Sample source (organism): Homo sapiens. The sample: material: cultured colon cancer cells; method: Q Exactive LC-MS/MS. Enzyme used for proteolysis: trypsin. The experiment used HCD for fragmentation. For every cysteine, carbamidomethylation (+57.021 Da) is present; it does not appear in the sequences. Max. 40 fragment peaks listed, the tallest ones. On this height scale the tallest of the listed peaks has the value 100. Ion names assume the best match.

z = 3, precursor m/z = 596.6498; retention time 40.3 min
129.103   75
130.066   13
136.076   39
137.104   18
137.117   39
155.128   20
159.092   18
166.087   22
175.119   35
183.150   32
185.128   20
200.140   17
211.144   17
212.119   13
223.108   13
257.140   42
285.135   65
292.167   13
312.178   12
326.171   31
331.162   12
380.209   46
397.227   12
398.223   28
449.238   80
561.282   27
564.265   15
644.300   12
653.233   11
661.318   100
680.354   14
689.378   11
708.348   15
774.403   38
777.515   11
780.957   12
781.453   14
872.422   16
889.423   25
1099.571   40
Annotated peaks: 136.076: Imm-Y, 175.119: y1, 183.150: int PL-CO, 211.144: int PL, 257.140: a2, 285.135: b2, 292.167: int YK, 312.178: y2, 326.171: int PLD, 331.162: y5++, 380.209: b3-H2O, 398.223: b3, 449.238: y3, 561.282: b4, 564.265: y4, 661.318: y5, 689.378: b5, 774.403: y6, 889.423: y7, 1099.571: y9
Possible peptides:
#1 HFLYKPLDIPDHHR	secure
Molecular formula: C84H122N24O20
Calculated monoisotopic mass: 1786.9267 Da
Mass error: +0.5 ppm
Matched intensity: 65%
Source protein: Vacuolar fusion protein MON1 homolog B (MON1B, Q7L1V2)
Residues: 412-425
Precursor neutral mass: 1786.928 Da
Order not shown by the fragments: H1-F2, P6-L7